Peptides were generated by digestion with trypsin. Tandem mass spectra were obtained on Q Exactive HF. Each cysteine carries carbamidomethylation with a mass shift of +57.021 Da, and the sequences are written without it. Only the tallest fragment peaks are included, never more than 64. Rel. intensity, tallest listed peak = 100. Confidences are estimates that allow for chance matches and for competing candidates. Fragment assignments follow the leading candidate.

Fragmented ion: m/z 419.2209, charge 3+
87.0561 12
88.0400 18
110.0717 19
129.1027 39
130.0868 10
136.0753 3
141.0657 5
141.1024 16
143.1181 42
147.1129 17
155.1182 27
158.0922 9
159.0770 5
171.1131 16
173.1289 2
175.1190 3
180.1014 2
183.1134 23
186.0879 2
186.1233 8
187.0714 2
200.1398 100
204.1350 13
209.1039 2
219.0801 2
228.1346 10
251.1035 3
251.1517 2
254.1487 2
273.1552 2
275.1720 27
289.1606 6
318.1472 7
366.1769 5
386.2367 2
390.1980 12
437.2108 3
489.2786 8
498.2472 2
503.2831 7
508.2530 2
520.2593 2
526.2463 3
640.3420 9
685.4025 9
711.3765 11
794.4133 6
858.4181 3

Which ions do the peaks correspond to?
mz,ion
87.06,a1
88.04,immonium D
110.07,immonium H
129.10,y1-H2O
130.09,y1-NH3
143.12,int IG-CO
147.11,y1
159.08,int DA-CO
171.11,int IG
186.12,y2-H2O
187.07,int DA
200.14,a2
204.14,y2
209.10,int AH
219.08,int M(+15.99)A
228.13,b2
251.15,int HI
275.17,y3
318.15,int GIM(+15.99)
366.18,int HID
390.20,y4
503.28,y5
640.34,y6
711.38,y7
794.41,y8-CH4SO
858.42,y8

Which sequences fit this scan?
NIGIM(+15.99)AHIDAGK, 0.99

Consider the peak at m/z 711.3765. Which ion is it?
m/z 711.3765 is y7: the last 7 residues (AHIDAGK), charge 1+.